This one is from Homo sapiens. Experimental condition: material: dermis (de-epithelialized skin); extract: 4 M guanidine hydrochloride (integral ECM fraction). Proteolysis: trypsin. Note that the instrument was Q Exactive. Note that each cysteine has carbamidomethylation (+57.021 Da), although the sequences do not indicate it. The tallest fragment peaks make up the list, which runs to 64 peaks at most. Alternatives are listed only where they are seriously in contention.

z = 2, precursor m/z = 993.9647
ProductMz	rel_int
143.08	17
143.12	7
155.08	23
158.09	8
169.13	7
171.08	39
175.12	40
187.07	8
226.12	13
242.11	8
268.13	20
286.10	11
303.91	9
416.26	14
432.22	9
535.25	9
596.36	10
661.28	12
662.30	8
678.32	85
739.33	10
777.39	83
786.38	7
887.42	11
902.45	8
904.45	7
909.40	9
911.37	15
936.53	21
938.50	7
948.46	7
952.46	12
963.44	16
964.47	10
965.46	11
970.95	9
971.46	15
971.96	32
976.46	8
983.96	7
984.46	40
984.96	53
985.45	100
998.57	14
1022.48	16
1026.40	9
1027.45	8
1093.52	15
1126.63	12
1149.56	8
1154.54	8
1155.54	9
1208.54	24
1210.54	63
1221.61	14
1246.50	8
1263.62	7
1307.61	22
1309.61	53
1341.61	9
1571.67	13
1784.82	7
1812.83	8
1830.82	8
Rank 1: AGMKTASGDYIDSSWELR (prob. 60%)
Neutral mass: 1985.915 Da
Explained peaks: y1 = 175.12, y6 = 777.39, b12 = 1210.54, b17 = 1812.83, y1-NH3 = 158.09, y11-NH3 2+ = 662.30, a17 = 1784.82, precursor-H2O 2+ = 984.96, precursor-NH3 2+ = 985.45